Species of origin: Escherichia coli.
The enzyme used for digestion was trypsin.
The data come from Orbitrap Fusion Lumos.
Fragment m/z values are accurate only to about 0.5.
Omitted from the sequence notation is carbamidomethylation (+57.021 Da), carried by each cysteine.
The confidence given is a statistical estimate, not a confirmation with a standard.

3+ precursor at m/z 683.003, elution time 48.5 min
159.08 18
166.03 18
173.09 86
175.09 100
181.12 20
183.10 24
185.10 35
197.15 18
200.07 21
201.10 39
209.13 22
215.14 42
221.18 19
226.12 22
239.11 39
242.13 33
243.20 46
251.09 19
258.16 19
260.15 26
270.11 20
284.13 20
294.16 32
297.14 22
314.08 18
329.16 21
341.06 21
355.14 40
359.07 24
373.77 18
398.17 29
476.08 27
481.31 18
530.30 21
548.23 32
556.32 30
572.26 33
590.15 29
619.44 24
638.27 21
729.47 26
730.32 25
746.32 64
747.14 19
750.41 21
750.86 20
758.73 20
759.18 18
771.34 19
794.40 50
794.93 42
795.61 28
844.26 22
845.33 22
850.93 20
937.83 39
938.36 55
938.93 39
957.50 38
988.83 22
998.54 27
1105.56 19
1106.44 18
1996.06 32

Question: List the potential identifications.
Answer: TASSLANQYHIDSEQARR
Est. probability: 99%

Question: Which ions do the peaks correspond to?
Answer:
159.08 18 ?
166.03 18 y2^2
173.09 86 b2
175.09 100 y1
181.12 20 ?
183.10 24 ?
185.10 35 ?
197.15 18 ?
200.07 21 ?
201.10 39 ?
209.13 22 ?
215.14 42 ?
221.18 19 ?
226.12 22 ?
239.11 39 ?
242.13 33 b3-H2O
243.20 46 ?
251.09 19 ?
258.16 19 ?
260.15 26 b3
270.11 20 ?
284.13 20 ?
294.16 32 ?
297.14 22 ?
314.08 18 y2-NH3
329.16 21 b4-H2O
341.06 21 ?
355.14 40 ?
359.07 24 ?
373.77 18 y6^2
398.17 29 ?
476.08 27 ?
481.31 18 ?
530.30 21 y4
548.23 32 ?
556.32 30 y9^2
572.26 33 ?
590.15 29 ?
619.44 24 ?
638.27 21 y10^2
729.47 26 y6-NH3
730.32 25 ?
746.32 64 y6
747.14 19 y6 13C
750.41 21 ?
750.86 20 ?
758.73 20 y12^2
759.18 18 ?
771.34 19 ?
794.40 50 y13^2
794.93 42 ?
795.61 28 ?
844.26 22 y7-NH3
845.33 22 ?
850.93 20 y14^2
937.83 39 ?
938.36 55 y16^2
938.93 39 ?
957.50 38 ?
988.83 22 ?
998.54 27 ?
1105.56 19 ?
1106.44 18 ?
1996.06 32 ?

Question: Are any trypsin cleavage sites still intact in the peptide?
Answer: The count is 1, after R17.